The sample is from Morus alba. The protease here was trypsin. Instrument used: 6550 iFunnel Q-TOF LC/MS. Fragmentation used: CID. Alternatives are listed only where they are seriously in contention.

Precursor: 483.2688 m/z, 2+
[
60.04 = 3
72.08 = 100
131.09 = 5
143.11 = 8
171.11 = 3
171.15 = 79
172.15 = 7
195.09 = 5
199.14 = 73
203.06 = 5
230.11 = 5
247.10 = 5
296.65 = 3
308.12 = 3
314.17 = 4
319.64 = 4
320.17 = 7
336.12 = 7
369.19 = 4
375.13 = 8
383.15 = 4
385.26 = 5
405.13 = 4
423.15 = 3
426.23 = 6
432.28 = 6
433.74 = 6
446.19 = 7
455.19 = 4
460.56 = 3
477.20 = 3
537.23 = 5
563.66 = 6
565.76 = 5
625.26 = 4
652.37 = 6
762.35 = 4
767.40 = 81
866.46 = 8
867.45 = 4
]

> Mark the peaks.
432.28 -> y4, 652.37 -> y6 +GY, 767.40 -> y7 +D, 866.46 -> y8 +V, 433.74 -> y8++, 199.14 -> b2 +VV, 314.17 -> b3 +D, 171.15 -> a2, 336.12 -> int(DGY), 60.04 -> imm(S), 72.08 -> imm(V)

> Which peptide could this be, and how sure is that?
VVDGYSVVK (fairly confident)

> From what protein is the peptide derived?
Peptidyl-prolyl cis-trans isomerase (L484_024532, W9RQR8, Morus notabilis), residues 140 to 148.

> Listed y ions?
y4, y6, y7 and y8.

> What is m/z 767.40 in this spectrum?
At m/z 767.40: y7, corresponding to the last 7 residues (DGYSVVK), charge 1+.

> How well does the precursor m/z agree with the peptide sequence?
m/z (calc) = 483.2687; error = +0.1 ppm.